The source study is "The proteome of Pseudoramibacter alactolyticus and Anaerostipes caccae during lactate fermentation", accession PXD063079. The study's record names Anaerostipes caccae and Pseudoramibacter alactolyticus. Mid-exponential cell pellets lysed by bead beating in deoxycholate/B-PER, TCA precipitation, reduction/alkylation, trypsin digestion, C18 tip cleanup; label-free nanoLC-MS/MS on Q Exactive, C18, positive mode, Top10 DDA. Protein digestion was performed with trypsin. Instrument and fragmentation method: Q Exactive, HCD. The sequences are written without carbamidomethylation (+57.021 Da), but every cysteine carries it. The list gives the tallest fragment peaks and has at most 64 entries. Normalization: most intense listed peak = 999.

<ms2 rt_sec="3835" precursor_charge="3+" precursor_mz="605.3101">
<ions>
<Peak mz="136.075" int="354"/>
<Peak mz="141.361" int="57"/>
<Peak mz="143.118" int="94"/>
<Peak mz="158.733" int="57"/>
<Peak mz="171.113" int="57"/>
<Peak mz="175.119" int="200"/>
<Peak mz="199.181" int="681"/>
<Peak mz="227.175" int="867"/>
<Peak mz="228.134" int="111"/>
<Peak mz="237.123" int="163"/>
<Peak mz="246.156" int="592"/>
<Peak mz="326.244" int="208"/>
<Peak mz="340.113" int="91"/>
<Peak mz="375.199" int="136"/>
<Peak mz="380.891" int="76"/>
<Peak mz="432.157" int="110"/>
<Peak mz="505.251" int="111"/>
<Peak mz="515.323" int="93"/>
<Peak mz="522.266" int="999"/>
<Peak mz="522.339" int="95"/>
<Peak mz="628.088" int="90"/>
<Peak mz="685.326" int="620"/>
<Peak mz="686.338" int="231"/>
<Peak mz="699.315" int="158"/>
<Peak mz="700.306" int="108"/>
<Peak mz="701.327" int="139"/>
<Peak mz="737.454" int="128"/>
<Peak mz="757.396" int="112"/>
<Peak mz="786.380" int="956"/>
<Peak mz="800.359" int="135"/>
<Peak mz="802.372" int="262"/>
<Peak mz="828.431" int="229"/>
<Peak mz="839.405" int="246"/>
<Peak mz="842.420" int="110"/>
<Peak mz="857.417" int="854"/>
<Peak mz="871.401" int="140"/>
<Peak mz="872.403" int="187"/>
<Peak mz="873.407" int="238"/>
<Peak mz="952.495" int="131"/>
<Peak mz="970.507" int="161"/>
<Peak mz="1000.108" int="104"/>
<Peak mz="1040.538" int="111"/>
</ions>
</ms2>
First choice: LLVAGM[Oxidation]GDALATYFEAR 0.99
Mods: oxidation on M6 | Elemental formula: C81H128N20O25S | Calculated monoisotopic mass: 1812.9080 Da | Share of listed intensity explained: 69% | Bond coverage: 10 of 16 | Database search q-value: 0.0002 | Protein match: Glycerol dehydrogenase (ANACAC_02454, B0MFB9) | Taxon: Anaerostipes caccae | Observed mass: 1812.908 Da | Residues whose order the peaks leave open: A4-A9
Peaks accounted for: 136.075: Imm-Y; 143.118: internal-VA-28; 171.113: internal-VA; 175.119: y1; 199.181: a2; 227.175: b2; 228.134: internal-VAG; 246.156: y2; 326.244: b3; 375.199: y3; 522.266: y4; 685.326: y5; 786.380: y6; 839.405: y7-18; 857.417: y7; 952.495: y8-18; 970.507: y8